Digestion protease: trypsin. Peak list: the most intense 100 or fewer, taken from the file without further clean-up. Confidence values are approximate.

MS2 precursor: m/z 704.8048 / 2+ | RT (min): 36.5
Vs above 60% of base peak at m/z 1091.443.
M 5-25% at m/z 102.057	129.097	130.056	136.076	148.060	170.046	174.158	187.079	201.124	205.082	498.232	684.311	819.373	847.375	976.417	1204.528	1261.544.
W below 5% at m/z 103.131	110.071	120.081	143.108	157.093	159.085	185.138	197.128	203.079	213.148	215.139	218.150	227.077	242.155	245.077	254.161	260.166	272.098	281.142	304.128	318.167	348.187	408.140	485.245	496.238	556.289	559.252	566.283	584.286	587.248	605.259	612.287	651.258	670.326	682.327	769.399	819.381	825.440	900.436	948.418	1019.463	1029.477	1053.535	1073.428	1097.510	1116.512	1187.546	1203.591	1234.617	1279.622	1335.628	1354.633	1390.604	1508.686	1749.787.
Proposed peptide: RPEDWYEDIGE, 99%
Mods: none | Formula: C62H85N15O23 | Theoretical neutral mass: 1407.5943 Da | Mass error: +0.5 ppm | Matched intensity: 60% | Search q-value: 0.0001
Peak labels: imm Y = 136.076, y1 = 148.060, y2 = 205.082, internal-ED = 245.077, b2 = 254.161, y3 = 318.167, internal-YED = 408.140, b4 = 498.232, b5 = 684.311, a6 = 819.381, b6 = 847.375, a7 = 948.418, b7 = 976.417, b8-H2O = 1073.428, b8 = 1091.443, b9 = 1204.528, b10 = 1261.544